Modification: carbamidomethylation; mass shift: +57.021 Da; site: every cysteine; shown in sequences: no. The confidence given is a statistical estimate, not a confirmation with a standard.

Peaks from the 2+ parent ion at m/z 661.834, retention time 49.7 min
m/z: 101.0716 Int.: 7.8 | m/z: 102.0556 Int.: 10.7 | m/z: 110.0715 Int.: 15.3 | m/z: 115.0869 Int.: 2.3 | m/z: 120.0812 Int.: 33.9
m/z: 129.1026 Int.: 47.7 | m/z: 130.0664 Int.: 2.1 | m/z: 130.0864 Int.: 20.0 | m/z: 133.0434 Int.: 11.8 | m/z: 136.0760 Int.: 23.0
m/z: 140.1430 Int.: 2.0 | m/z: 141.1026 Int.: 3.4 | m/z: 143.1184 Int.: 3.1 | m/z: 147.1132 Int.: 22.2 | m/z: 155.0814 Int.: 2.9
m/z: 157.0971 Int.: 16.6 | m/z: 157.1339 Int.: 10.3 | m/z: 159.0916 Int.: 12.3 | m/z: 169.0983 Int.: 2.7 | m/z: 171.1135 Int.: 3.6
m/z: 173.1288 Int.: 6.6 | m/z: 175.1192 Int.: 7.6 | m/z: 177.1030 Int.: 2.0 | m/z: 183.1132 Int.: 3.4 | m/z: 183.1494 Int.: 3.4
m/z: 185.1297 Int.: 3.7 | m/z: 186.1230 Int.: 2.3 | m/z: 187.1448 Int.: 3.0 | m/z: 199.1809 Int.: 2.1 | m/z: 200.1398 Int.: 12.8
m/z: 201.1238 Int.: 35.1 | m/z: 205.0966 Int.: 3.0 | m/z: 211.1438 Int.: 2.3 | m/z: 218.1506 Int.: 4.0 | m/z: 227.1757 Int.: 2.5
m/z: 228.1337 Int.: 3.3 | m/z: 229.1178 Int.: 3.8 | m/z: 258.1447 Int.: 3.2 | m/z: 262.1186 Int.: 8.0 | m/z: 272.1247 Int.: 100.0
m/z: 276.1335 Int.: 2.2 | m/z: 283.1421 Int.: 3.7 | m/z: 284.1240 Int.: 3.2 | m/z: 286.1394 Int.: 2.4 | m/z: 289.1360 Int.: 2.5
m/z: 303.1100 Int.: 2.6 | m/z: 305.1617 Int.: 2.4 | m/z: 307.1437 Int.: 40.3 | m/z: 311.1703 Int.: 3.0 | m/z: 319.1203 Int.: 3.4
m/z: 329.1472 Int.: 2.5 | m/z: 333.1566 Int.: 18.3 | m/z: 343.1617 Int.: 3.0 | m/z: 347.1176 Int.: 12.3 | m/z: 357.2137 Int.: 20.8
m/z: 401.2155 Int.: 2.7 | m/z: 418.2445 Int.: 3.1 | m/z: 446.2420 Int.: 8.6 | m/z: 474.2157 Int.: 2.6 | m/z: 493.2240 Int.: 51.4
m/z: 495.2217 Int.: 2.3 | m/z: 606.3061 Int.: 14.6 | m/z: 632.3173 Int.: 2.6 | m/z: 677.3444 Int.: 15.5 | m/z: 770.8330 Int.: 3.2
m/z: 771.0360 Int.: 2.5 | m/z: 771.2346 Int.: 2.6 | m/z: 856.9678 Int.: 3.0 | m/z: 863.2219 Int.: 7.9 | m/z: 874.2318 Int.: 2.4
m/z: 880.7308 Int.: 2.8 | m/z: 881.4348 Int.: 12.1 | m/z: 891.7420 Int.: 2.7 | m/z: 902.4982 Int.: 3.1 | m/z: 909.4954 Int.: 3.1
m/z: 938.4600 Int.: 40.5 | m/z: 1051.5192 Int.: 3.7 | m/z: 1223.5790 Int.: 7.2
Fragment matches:
272.1247  b3
493.2240  y3
129.1026  a2
938.4600  y8
307.1437  y2
201.1238  internal DI-CO
120.0812  immonium F
147.1132  y1
130.0864  y1-NH3
333.1566  internal GGFA
157.0971  b2
677.3444  y5
606.3061  y4
159.0916  immonium W
347.1176  internal WC
881.4348  y7
133.0434  immonium C(cam)
157.1339  internal AI-CO
262.1186  internal GGF
1223.5790  y11
229.1178  internal DI
185.1297  internal AI
171.1135  internal IG
319.1203  internal WC-CO
228.1337  internal IGG
143.1184  internal IG-CO
343.1617  internal GDIG
205.0966  internal GF
286.1394  internal GDI
276.1335  internal GFA
177.1030  internal GF-CO
Top candidate: VGDIGGFAIWCK, probability 99%
Monoisotopic mass: 1321.6489 Da
Share of listed intensity explained: 71%
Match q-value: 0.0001
Species: Mus musculus

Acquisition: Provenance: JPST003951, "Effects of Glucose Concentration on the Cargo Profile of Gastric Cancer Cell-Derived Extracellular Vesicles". Taxon: Mus musculus. The sample: strain: GAN-KP gastric cancer cells; material: extracellular vesicles from conditioned medium. The peptides come from proteins digested with trypsin. The instrument in this experiment was Q Exactive.